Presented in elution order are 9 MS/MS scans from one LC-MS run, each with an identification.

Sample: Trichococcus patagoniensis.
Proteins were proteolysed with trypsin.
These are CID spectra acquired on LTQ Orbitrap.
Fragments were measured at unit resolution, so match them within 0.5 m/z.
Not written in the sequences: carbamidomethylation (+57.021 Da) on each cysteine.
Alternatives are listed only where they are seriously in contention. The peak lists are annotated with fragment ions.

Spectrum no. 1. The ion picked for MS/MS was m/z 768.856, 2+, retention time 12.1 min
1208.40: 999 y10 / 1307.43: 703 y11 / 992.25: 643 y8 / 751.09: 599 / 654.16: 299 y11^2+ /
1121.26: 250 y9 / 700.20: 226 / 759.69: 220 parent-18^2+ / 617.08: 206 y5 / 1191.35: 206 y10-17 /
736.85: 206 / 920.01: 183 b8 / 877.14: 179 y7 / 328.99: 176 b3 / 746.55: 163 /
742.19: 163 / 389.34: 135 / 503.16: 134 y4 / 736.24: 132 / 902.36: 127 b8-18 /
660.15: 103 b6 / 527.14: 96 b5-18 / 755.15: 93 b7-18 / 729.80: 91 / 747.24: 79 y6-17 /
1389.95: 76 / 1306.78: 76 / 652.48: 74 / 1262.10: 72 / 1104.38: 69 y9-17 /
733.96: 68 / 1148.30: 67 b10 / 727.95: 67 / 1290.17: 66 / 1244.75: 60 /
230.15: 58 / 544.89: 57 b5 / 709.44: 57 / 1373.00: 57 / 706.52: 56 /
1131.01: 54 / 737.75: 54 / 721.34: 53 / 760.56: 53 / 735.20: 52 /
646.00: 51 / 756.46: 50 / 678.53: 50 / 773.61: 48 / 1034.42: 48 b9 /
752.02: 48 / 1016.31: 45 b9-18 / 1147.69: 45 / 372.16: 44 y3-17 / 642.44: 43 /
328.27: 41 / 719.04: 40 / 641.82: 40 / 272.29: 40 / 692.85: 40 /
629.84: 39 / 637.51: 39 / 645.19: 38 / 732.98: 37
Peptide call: TQVSEDIM(+15.99)NNNQK [0.99]
Calculated monoisotopic mass: 1535.6886 Da | Cleavages seen: 8 of 12 | Neutral mass: 1535.697 Da

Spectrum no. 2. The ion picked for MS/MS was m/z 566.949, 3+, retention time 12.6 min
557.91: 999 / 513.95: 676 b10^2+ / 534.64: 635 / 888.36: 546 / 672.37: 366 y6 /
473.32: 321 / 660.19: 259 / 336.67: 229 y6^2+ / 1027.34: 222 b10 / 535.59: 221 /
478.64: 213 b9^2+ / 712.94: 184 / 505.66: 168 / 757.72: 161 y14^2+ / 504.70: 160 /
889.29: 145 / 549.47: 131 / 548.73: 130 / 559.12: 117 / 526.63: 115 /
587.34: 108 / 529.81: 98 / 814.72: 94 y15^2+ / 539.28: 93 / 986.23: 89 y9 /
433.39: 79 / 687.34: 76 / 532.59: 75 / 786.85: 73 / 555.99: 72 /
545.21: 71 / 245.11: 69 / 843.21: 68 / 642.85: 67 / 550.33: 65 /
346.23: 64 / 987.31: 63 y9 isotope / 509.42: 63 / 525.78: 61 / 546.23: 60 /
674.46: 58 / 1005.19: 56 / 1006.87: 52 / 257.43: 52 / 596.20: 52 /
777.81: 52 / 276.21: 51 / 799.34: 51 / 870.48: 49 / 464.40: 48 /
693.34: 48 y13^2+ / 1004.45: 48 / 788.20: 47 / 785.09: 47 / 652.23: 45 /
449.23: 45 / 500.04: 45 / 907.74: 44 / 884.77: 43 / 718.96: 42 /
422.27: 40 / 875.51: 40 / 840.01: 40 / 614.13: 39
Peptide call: ALEEKAANEAPAAEER [0.99]
Calculated monoisotopic mass: 1697.8220 Da | Cleavages seen: 6 of 15 | Neutral mass: 1697.825 Da

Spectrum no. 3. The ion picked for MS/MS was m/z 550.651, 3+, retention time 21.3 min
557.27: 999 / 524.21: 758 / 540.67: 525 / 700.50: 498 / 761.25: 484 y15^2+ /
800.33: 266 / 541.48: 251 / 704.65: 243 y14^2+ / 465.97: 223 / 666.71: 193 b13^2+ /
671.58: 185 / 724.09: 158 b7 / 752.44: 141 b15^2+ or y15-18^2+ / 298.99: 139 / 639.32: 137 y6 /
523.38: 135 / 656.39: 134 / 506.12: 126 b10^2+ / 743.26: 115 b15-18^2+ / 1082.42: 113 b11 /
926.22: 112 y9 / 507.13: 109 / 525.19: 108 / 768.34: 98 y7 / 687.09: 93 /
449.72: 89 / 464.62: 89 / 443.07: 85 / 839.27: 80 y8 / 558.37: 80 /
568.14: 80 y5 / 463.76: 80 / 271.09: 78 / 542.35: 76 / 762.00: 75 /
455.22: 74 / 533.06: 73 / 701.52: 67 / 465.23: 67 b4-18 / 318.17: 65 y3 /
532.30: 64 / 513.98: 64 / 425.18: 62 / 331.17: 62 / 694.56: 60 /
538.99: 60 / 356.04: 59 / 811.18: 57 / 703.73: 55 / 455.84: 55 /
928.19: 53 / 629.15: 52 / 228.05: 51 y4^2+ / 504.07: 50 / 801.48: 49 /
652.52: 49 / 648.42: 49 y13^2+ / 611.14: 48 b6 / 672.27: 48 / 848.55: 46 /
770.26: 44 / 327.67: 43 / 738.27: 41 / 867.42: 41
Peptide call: KLLQAGLSAEAIHGNK [0.99]
Calculated monoisotopic mass: 1648.9261 Da | Cleavages seen: 11 of 15 | Neutral mass: 1648.931 Da

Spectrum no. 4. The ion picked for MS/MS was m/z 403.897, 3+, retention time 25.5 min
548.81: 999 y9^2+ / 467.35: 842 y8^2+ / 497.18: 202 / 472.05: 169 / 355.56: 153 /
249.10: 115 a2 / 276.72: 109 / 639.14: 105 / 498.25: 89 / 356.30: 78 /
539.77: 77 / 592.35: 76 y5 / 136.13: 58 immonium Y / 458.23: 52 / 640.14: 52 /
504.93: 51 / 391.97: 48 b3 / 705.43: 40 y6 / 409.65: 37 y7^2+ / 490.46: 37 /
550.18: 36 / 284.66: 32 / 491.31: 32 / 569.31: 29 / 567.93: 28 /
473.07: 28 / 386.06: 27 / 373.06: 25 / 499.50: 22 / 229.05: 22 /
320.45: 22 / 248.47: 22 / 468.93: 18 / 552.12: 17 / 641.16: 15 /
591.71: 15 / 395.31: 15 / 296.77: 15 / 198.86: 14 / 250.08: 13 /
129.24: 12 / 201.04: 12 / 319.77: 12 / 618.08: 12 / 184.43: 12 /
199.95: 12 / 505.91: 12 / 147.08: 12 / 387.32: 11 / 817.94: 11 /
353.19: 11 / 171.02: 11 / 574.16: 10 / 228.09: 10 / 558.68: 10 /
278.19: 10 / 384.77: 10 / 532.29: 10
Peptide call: IYDLLTSKEK [0.99]
Calculated monoisotopic mass: 1208.6653 Da | Cleavages seen: 5 of 9 | Neutral mass: 1208.669 Da

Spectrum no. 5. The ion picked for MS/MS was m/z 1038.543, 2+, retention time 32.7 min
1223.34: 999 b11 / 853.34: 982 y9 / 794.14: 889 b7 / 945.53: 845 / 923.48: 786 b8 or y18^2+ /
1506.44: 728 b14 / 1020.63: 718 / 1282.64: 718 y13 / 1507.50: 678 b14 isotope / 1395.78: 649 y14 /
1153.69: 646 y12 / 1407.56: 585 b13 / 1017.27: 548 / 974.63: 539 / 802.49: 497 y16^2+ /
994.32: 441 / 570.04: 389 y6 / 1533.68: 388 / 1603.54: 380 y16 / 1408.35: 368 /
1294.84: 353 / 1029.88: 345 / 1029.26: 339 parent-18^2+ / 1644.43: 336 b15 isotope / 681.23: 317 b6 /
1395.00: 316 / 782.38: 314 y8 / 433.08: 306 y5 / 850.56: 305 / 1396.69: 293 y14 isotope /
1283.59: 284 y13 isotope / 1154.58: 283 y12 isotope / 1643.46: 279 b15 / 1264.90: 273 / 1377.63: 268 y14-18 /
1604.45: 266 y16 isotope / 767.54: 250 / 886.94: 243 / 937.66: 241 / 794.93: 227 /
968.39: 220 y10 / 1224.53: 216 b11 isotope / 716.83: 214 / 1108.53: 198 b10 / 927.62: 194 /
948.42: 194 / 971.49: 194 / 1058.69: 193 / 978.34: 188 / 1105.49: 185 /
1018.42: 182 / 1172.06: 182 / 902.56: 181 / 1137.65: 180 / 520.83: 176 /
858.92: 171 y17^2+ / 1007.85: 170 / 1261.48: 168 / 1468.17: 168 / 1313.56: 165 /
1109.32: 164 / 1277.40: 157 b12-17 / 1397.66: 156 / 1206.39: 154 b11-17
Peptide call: MVEIAHLENADAIVHGATGK [0.99]
Calculated monoisotopic mass: 2075.0470 Da | Cleavages seen: 11 of 19 | Neutral mass: 2075.071 Da

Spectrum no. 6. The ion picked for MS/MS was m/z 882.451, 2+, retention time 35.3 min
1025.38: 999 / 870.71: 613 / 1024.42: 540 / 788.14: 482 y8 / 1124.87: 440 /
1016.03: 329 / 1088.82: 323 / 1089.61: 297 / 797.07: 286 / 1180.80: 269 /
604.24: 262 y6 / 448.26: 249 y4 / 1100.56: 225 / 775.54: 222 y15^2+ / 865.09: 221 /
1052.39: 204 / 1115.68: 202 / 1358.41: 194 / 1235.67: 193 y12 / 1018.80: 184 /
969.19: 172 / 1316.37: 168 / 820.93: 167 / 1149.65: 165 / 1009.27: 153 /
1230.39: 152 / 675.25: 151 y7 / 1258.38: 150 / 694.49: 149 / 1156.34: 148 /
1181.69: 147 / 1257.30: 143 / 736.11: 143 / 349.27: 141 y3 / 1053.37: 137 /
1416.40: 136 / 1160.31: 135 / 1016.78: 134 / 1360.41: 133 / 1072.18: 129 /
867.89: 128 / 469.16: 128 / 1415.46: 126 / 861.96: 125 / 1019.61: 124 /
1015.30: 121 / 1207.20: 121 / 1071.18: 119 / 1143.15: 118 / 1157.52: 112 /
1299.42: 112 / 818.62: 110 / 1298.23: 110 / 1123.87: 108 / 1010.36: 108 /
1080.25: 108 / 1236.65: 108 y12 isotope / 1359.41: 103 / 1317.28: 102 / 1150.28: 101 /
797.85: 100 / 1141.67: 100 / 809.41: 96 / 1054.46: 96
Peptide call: TLTNVNDSMLAGVVSSR [0.90]
Calculated monoisotopic mass: 1762.8883 Da | Cleavages seen: 7 of 16 | Neutral mass: 1762.887 Da

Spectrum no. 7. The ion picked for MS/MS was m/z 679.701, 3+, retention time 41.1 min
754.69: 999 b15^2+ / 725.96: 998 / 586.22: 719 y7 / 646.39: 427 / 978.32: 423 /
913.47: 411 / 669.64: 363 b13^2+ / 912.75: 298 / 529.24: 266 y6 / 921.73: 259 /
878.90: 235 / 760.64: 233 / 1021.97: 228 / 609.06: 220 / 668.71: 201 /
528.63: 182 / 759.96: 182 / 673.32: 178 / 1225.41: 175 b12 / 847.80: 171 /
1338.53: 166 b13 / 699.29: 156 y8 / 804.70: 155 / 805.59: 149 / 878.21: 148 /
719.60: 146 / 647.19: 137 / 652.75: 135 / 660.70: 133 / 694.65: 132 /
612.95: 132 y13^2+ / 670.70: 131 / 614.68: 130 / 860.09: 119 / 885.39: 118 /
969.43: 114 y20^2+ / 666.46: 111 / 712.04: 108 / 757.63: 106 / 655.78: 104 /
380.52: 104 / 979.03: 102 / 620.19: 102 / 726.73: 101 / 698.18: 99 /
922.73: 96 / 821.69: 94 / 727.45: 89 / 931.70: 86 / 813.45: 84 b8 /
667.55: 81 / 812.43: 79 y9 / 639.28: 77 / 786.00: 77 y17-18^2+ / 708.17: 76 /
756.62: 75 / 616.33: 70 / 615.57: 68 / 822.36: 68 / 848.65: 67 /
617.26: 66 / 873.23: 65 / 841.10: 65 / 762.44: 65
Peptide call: VSFDVAHGEILGIIGPNGGGK [0.90]
Calculated monoisotopic mass: 2036.0691 Da | Cleavages seen: 6 of 20 | Neutral mass: 2036.081 Da

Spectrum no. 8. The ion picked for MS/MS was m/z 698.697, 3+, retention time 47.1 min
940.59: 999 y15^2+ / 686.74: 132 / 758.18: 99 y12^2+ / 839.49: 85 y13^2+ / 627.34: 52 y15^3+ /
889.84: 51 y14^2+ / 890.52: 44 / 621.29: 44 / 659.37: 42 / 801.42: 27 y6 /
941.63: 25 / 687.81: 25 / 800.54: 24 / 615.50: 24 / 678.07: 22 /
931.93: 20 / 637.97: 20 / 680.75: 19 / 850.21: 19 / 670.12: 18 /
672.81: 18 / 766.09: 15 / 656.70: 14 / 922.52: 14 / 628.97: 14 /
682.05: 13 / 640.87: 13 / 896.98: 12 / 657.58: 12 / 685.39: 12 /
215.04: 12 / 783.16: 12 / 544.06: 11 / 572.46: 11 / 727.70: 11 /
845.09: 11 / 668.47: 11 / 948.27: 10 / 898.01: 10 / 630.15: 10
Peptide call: TITTYEELVNELDEIRR [0.90]
Calculated monoisotopic mass: 2093.0641 Da | Cleavages seen: 5 of 16 | Neutral mass: 2093.069 Da

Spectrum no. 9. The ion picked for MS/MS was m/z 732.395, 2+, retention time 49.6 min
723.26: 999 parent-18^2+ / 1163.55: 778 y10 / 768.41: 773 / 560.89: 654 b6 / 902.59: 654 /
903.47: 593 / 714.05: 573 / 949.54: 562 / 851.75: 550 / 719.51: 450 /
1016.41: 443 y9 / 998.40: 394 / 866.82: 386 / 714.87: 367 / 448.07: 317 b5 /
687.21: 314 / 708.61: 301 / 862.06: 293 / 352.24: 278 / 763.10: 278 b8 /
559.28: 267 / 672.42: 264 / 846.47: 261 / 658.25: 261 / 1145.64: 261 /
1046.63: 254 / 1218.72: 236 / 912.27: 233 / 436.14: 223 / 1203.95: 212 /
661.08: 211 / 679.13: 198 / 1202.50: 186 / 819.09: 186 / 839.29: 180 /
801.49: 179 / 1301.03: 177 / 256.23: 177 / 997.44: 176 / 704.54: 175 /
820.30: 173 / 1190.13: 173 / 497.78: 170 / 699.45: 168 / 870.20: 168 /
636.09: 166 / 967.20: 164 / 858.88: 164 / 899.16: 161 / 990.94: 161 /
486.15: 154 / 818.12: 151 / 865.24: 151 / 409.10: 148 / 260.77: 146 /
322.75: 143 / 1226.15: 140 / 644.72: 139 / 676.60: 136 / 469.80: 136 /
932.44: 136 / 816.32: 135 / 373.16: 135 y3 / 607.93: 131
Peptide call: DGGAFLTTVNDILK [0.90]
Calculated monoisotopic mass: 1462.7668 Da | Cleavages seen: 5 of 13 | Neutral mass: 1462.775 Da